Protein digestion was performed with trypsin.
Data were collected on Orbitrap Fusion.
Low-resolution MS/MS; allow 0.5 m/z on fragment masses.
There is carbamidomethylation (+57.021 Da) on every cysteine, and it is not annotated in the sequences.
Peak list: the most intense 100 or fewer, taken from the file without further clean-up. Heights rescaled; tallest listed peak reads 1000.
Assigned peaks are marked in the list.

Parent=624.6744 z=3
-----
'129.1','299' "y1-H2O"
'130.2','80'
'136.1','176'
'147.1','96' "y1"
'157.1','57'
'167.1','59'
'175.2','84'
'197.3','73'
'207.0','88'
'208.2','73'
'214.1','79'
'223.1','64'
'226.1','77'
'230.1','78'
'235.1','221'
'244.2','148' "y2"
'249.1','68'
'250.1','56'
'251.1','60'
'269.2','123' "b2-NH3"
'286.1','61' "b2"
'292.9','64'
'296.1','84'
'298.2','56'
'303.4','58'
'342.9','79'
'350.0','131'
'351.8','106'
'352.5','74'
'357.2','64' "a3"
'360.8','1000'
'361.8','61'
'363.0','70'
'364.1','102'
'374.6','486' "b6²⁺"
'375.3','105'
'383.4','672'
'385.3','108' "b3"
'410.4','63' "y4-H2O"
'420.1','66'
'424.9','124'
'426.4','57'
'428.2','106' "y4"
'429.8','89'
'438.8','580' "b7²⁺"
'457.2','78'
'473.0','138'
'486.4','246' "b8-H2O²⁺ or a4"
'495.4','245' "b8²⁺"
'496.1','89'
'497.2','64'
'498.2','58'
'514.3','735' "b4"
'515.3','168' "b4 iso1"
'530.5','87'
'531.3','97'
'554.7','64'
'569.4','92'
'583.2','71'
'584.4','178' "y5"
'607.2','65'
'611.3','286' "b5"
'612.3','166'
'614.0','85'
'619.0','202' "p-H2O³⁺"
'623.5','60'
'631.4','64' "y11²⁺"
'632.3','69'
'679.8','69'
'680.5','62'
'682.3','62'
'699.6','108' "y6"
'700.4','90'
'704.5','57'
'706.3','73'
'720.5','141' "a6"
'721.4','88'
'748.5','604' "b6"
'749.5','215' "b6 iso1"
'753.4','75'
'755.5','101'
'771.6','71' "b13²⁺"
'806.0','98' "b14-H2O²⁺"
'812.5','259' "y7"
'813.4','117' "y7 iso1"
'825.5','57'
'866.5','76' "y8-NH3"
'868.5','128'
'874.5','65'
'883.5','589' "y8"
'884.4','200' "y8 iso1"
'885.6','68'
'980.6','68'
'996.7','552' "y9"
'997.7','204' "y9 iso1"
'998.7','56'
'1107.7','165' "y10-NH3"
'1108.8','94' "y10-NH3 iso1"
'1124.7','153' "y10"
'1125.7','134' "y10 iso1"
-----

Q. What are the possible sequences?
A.
1. ERVEPHQLAIDRPSPK (98%)